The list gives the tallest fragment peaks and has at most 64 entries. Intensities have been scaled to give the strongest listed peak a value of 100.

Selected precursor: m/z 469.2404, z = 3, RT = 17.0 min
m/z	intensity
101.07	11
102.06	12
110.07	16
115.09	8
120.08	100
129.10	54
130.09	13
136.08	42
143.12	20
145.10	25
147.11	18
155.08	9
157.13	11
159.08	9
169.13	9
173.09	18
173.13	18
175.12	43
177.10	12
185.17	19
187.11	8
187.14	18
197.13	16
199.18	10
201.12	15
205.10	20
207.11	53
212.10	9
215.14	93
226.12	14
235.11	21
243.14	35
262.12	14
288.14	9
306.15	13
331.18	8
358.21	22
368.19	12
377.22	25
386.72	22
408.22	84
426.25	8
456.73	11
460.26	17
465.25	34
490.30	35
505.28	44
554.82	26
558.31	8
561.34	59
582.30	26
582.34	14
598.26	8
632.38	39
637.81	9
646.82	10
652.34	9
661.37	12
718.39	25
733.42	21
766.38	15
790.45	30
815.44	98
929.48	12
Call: LESFNPGGSVKDR 75% or IESFNPGGSVKDR 25%
Neutral mass: 1404.699 Da
Matched peaks, assuming the first:
immonium E	102.06
immonium F	120.08
y1	175.12
int PGG	212.10
a2	215.14
b2	243.14
y8^2	408.22
y9-NH3^2	456.73
y9^2	465.25
y11^2	582.30
y12-H2O^2	637.81
y12^2	646.82
y6	661.37
y7	718.39
y8	815.44
y9	929.48
Further peaks fit a co-eluting peptide: FGTAAITTR, 2+, precursor 469.26. Ions: b2 205.10, b3 306.15, y3 377.22, y4 490.30, y5 561.34, y6 632.38, y7 733.42, y8 790.45

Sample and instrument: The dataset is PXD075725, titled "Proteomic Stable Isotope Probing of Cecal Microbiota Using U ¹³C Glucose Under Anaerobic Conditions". Proteomic stable isotope probing was used to identify active members of mouse cecal microbiota that assimilate carbon from glucose. Cecal microbiota were incubated anaerobically in deoxygenated M9 medium with 100% U-13C glucose, and proteins were analysed by metaproteomics to measure 13C incorporation. Proteins were digested with trypsin. Instrument used: Orbitrap Fusion Lumos. Fragmentation used: HCD.